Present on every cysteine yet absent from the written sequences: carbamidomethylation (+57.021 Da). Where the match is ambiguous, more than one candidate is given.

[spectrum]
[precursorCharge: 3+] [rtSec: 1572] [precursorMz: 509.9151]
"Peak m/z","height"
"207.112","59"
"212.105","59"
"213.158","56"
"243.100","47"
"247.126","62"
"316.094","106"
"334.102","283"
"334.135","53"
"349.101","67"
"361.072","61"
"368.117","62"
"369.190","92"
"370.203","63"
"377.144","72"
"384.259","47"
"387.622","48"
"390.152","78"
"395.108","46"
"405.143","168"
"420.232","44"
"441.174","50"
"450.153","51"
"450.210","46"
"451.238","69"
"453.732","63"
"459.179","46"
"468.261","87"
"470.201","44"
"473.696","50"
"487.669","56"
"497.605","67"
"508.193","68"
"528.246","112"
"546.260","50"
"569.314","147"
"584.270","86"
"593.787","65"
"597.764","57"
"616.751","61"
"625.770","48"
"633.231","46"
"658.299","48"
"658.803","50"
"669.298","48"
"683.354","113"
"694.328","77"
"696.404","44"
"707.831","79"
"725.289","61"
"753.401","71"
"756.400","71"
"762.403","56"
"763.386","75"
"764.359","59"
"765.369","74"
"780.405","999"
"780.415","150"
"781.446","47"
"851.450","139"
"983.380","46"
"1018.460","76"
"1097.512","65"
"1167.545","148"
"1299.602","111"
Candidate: LVMSDMAPNTVGHR
Assignment confidence: 99%
Modified residues: none | Monoisotopic mass: 1526.7334 Da | Mass error: -6.5 ppm | Explained intensity: 27% | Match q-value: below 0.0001 | From protein: Ribosomal RNA large subunit methyltransferase E (rlmE, Q9A7V4) | Position in protein: 136-149 | Neutral mass: 1526.723 Da | Termini: one end was not made by the enzyme | Stretches of unproven order: M3-S4, V11-R14
Annotated peaks:
m/z 213.158: b2
m/z 405.143: int(SDMA)
m/z 451.238: y4-NH3
m/z 468.261: y4
m/z 528.246: b5-H2O
m/z 546.260: b5
m/z 569.314: y5
m/z 584.270: y11-NH3^2
m/z 658.299: y12^2
m/z 658.803: y12^2+i
m/z 683.354: y6
m/z 707.831: y13^2
m/z 762.403: y7-H2O
m/z 763.386: y7-NH3
m/z 780.415: y7
m/z 851.450: y8
m/z 1097.512: y10

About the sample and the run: Origin (species): Caulobacter vibrioides NA1000. The sample: strain: NA1000; medium: PYE. The digestion used trypsin. Spectra from timsTOF Pro.